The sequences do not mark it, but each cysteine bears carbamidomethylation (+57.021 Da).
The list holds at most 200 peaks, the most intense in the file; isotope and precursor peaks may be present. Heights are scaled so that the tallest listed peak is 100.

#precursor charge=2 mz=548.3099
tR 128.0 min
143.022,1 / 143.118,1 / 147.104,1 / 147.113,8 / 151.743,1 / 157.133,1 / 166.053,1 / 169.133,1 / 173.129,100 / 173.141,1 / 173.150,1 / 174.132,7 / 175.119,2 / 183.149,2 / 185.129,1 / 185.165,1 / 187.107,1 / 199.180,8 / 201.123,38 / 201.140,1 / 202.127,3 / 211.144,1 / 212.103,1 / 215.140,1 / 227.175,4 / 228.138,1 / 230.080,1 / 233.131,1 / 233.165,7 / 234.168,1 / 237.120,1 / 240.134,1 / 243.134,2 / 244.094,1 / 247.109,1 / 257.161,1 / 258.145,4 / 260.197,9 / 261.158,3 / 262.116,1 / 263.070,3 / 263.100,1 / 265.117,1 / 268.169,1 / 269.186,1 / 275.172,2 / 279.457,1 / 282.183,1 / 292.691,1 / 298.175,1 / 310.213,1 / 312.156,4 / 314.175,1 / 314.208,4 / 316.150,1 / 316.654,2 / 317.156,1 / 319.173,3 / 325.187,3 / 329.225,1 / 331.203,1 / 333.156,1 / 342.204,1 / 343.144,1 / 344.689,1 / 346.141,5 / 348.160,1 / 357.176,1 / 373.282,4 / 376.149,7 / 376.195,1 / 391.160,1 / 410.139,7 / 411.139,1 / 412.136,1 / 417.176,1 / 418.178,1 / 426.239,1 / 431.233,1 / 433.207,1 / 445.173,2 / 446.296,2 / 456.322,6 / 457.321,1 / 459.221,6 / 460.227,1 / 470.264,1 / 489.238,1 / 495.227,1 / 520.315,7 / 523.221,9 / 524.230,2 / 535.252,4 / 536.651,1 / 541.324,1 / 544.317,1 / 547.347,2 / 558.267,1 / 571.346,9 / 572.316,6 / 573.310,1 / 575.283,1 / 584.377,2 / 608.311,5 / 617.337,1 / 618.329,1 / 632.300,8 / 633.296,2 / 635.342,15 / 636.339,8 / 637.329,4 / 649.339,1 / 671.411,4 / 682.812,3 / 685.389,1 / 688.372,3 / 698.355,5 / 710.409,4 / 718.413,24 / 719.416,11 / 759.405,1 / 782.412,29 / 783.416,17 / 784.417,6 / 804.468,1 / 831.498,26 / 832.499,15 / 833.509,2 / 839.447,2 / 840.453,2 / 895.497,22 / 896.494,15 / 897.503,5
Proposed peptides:
#1 SLLFDM[Oxidation]LLK	firm
Formula: C51H86N10O14S
Monoisotopic mass: 1094.6046 Da
Intensity explained: 67%
Cleavages seen: 7 of 8
Measured neutral mass: 1094.605 Da
Order not fixed by the main ion series: S1-L2
Marked peaks: 147.113: y1+, 173.129: a2+, 174.132: a2+ isotope, 201.123: b2+, 202.127: b2+ isotope, 233.165: int(LF-CO), 234.168: int(LF-CO) isotope, 260.197: y2+, 261.158: int(LF), 263.070: int(DM[Oxidation]), 314.208: b3+, 373.282: y3+, 410.139: int(FDM[Oxidation]), 411.139: int(FDM[Oxidation]) isotope, 489.238: int(DM[Oxidation]LL), 520.315: y4+, 523.221: int(LFDM[Oxidation]), 571.346: y5-CH4SO+, 617.337: y5-H2O+, 635.342: y5+, 718.413: y6-CH4SO+, 719.416: y6-CH4SO+ isotope, 782.412: y6+, 783.416: y6+ isotope, 784.417: y6+ 2nd isotope, 831.498: y7-CH4SO+, 832.499: y7-CH4SO+ isotope, 833.509: y7-CH4SO+ 2nd isotope, 895.497: y7+, 896.494: y7+ isotope, 897.503: y7+ 2nd isotope
Probable second peptide in the scan: LIENFAIEYTSVLK (3+, m/z 547.30): 227.175: b2+, 446.296: y4+, 470.264: b4+, 547.347: y5+, 710.409: y6+, 839.447: y7+

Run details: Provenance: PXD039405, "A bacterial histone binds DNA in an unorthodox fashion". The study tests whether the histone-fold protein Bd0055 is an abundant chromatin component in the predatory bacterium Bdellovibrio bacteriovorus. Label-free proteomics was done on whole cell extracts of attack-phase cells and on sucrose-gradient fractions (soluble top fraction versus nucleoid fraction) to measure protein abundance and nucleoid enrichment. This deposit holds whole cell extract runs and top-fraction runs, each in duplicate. The sample: organism: Bdellovibrio bacteriovorus; material: cells; extract: whole cell extract; method: Q Exactive, HCD, 120 min gradient. Cleaved with trypsin. The technique used to fragment the peptides was HCD.